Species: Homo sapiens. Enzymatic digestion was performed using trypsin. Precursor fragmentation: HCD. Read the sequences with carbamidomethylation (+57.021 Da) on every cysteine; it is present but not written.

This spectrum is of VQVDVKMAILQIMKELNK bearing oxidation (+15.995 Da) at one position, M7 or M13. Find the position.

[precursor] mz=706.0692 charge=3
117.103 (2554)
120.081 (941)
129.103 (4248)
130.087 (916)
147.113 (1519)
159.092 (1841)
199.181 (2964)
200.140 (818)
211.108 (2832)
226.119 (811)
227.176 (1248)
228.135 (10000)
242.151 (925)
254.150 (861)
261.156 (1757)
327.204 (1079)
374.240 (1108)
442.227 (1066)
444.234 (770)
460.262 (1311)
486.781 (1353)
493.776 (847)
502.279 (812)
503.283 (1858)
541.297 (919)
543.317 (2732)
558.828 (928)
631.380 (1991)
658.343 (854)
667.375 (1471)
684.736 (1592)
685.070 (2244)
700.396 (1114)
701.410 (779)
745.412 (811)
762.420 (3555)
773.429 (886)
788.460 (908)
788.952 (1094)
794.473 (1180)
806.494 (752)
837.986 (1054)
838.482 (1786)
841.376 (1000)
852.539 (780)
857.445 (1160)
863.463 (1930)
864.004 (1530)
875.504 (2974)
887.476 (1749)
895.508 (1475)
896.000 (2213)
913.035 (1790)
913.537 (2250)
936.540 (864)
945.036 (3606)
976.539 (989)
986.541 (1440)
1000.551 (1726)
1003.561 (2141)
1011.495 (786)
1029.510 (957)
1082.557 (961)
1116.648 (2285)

VQVDVKM[Oxidation]AILQIMKELNK, modified at M7. A fit to y6 at 762.420, y7 at 875.504 and y9 at 1116.648 is obtained with M7 and not with M13.

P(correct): 99%
What each peak is:
mz,ion
147.113,y1
261.156,y2
374.240,y3
503.283,y4
631.380,y5
762.420,y6
875.504,y7
1003.561,y8
1116.648,y9
558.828,y9++
788.460,y13++
837.986,y14++
895.508,y15++
945.036,y16++
228.135,b2
327.204,b3
442.227,b4
541.297,b5
887.476,b8
444.234,b8++
1000.551,b9
129.103,y1-H2O
130.087,y1-NH3
986.541,y8-NH3
493.776,y8-NH3++
913.035,y16-CH4SO++
211.108,b2-NH3
863.463,b15-NH3++
976.539,b17-H2O++
200.140,a2
684.736,prec-CH4SO+++
700.396,prec-NH3+++
199.181,int IL-CO
227.176,int IL
242.151,int LQ
460.262,int KM[Oxidation]AI
685.070,prec-CH4SO+++ M+1
838.482,y14++ M+1
913.537,y16-CH4SO++ M+1